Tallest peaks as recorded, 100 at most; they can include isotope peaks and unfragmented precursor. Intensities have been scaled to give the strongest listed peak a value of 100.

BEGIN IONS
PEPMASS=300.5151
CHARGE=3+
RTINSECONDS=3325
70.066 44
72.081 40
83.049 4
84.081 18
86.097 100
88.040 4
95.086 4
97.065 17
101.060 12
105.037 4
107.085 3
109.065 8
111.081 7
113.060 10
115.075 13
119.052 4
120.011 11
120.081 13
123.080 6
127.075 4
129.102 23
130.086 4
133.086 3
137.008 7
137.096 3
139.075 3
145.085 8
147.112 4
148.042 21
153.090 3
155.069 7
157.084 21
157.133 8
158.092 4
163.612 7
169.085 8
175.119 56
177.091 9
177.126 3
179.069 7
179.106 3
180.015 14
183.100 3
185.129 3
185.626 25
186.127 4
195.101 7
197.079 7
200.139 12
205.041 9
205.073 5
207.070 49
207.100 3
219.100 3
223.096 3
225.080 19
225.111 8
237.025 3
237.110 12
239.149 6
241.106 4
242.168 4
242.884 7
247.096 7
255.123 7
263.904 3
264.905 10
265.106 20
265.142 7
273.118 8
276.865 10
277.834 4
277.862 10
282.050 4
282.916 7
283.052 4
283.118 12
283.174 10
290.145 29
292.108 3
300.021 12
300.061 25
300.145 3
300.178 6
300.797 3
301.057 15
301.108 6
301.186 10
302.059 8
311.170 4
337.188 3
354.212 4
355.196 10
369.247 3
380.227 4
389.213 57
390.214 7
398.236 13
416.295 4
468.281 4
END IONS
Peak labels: y1 +R 175.119 | y2 +D 290.145 | y3 +V 389.213 | b2 +AK 200.139 | b4 +TP 398.236 | y1-NH3 158.092 | y2-NH3 273.118 | b3-H2O 283.174 | b4-H2O 380.227 | imm(P) 70.066 | imm(V) 72.081 | imm(K-NH3) 84.081 | imm(L/I) 86.097 | imm(D) 88.040 | y3 M+1 390.214
Call: AKTPLVDR - 0.95
Mods: none
Elemental formula: C39H70N12O12
Bonds covered: 5 of 7
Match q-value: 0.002

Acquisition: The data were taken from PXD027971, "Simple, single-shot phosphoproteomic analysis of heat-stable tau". Species in the dataset: Macaca mulatta and Rattus norvegicus. Sample conditions: material: dorsolateral prefrontal cortex; time: 19.5 years of age; age group: aged, low tau phosphorylation; extract: heat-stable fraction, total lysate (unenriched). Digested with trypsin. Recorded on Q Exactive.